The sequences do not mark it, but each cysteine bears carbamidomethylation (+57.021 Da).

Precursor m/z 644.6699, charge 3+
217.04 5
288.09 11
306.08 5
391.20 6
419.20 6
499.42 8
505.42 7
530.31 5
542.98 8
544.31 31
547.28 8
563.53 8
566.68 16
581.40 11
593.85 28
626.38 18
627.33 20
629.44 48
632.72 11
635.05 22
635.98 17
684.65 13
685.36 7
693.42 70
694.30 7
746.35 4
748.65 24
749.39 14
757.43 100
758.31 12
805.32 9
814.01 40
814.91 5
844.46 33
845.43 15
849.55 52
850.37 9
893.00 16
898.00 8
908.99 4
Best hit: FSALQQAVPTESTDNR[Label:13C(6)]R[Label:13C(6)] (prob. 99%)
Mods: a heavy SILAC label on R16 and a heavy SILAC label on R17
Formula: C68[13C]12H130N26O29
Calculated mass: 1930.9900 Da
Bonds covered: 8 of 16
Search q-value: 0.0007
Protein: Eukaryotic translation initiation factor 4 gamma 1 (EIF4G1, Q04637)
Residues: 1123-1139
Species: Homo sapiens
Measured neutral mass: 1930.988 Da
Residues the ladder does not order: P9-R17
Assigned peaks:
757.43  y13++
693.42  y12++
849.55  y15++
629.44  y11++
814.01  y14++
544.31  y9++
593.85  y10++
893.00  y16++
566.68  y15+++
288.09  b3-H2O
542.98  y14+++
547.28  b5
505.42  y13+++
391.20  a4
419.20  b4
530.31  b5-NH3
306.08  b3
217.04  b2-H2O
746.35  b7

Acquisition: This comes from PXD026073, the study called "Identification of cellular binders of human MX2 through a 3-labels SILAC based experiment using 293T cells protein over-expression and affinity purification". Sample from Homo sapiens. SILAC-labelled 293T cells transfected with tagged constructs; streptavidin affinity purification; pooled samples on SDS-PAGE, in-gel trypsin digestion; nanoLC C18 reversed phase, Orbitrap Velos Pro, data-dependent Top20 CID. Conditions of this sample: strain: 293T; material: cell lysate; extract: streptavidin affinity purification. Proteins were proteolysed with trypsin. Which instrument? LTQ Orbitrap Velos. Fragment m/z values are accurate only to about 0.5.